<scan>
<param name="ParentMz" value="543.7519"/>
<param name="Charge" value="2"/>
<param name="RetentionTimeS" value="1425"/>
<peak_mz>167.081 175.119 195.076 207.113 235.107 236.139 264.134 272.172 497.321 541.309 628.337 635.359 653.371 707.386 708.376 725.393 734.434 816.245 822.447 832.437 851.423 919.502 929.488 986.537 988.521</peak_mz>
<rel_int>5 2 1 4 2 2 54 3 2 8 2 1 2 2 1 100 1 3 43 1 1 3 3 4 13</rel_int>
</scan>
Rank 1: S[Phospho]PPPSPTAPR (confident)
Modified residues: phosphorylation on S1 | Chemical formula: C44H72N13O17P | Theoretical neutral mass: 1085.4907 Da | Explained intensity: 84% | Precursor neutral mass: 1085.489 Da
Assignments: y7 725.393 | b3-98 264.134 | y8 822.447 | y5 541.309 | b2-98 167.081 | y2 272.172 | y9 919.502 | y6 628.337 | y7-18 707.386 | y1 175.119

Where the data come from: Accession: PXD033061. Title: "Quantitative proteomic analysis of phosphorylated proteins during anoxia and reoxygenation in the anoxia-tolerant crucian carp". The sample comes from Carassius carassius. Sample details: material: brain; extract: phosphopeptides (TiO2 enrichment). The proteins were cleaved with trypsin. Note that the instrument was Q Exactive.